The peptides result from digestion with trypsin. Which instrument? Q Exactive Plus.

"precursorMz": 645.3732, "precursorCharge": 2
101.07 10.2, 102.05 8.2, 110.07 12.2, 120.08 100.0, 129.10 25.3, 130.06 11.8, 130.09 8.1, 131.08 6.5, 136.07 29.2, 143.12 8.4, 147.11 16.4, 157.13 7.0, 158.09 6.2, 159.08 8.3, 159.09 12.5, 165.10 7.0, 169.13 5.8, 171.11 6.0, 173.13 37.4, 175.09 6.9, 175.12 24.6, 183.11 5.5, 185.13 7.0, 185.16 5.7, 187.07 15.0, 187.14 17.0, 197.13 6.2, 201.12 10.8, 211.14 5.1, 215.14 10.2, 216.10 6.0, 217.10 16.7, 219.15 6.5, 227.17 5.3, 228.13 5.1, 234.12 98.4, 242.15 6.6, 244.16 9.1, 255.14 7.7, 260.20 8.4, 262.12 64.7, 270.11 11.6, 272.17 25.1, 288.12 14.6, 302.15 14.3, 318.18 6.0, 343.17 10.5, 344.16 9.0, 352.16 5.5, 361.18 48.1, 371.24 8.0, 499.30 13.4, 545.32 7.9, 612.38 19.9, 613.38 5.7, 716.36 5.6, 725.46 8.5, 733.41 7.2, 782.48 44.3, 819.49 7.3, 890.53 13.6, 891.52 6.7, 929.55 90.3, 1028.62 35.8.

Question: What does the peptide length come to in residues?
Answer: 11 residues long.

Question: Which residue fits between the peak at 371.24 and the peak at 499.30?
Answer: The separation is 128.06, consistent with glutamine (Q) at residue mass 128.06.

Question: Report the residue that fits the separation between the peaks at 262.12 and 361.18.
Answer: The peaks are 99.06 apart, matching valine (V) with residue mass 99.07.

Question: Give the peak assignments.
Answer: {"Imm-Q": 101.07, "Imm-F": 120.08, "int. GL-CO": 143.12, "y1-NH3": 158.09, "int. VP-CO": 169.13, "int. GL": 171.11, "y1": 175.12, "int. VP": 197.13, "int. LL": 227.17, "int. QV": 228.13, "a2": 234.12, "int. LQ": 242.15, "y2-NH3": 255.14, "b2": 262.12, "y2": 272.17, "int. FGL": 318.18, "b3-H2O": 343.17, "b3-NH3": 344.16, "b3": 361.18, "y3": 371.24, "y4": 499.30, "y5": 612.38, "y6": 725.46, "y7": 782.48, "y8": 929.55, "y9": 1028.62}

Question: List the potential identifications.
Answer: NFVFGLLQVPR - very strong, 99%

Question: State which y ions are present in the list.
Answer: y1, y2, y3, y4, y5, y6, y7, y8 and y9.

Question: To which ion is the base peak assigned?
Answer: m/z 120.08: Imm-F, the immonium ion of phenylalanine.

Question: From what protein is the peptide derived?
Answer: EIF3F/CSN6-like C-terminal domain-containing protein (PTTT1_LOCUS13032, A0A8J9X1R1), residues 103 to 113.